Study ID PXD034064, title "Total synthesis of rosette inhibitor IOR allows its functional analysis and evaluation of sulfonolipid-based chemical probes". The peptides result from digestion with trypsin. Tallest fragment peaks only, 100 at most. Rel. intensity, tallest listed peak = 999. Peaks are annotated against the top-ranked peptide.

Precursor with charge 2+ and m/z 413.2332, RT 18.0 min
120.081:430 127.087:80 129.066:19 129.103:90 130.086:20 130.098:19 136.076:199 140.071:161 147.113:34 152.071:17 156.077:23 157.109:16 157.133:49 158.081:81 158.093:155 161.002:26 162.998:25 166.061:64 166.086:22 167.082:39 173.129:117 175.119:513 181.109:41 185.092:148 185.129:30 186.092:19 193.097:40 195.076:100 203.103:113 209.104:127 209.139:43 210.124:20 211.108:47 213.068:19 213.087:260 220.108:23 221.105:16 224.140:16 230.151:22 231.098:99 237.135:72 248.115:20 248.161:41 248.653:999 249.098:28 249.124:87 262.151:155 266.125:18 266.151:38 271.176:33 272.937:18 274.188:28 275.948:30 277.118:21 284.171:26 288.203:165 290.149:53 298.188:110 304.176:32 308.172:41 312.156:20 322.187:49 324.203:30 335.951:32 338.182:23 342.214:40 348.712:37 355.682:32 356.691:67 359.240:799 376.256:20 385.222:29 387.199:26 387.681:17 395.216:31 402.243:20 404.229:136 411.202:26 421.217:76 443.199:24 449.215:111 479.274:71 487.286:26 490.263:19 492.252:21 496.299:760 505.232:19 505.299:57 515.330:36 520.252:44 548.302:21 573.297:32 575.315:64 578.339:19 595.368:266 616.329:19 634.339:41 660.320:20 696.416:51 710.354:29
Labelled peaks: 175.119 [y1], 288.203 [y2], 359.240 [y3], 496.299 [y4], 248.653 [y4++], 595.368 [y5], 298.188 [y5++], 696.416 [y6], 348.712 [y6++], 231.098 [b2], 157.109 [y1-H2O], 158.093 [y1-NH3], 271.176 [y2-NH3], 342.214 [y3-NH3], 479.274 [y4-NH3], 578.339 [y5-NH3], 213.087 [b2-H2O], 312.156 [b3-H2O], 449.215 [b4-H2O], 520.252 [b5-H2O], 203.103 [a2], 404.229 [prec-H2O++], 157.133 [internal AI-CO], 181.109 [internal HA-CO], 185.129 [internal AI], 209.104 [internal HA], 209.139 [internal VH-CO], 237.135 [internal VH], 308.172 [internal VHA], 322.187 [internal HAI], 338.182 [internal TVH]
Call: ETVHAIR (confidence 99%)
Molecular formula: C35H60N12O11; Calculated monoisotopic mass: 824.4505 Da; Error: +1.7 ppm; Share of listed intensity explained: 61%; Bond coverage: 6 of 6; Protein: Ribosomal protein rpl17 (PTSG_04745, F2U9K7); Protein's organism: Salpingoeca rosetta; Precursor neutral mass: 824.452 Da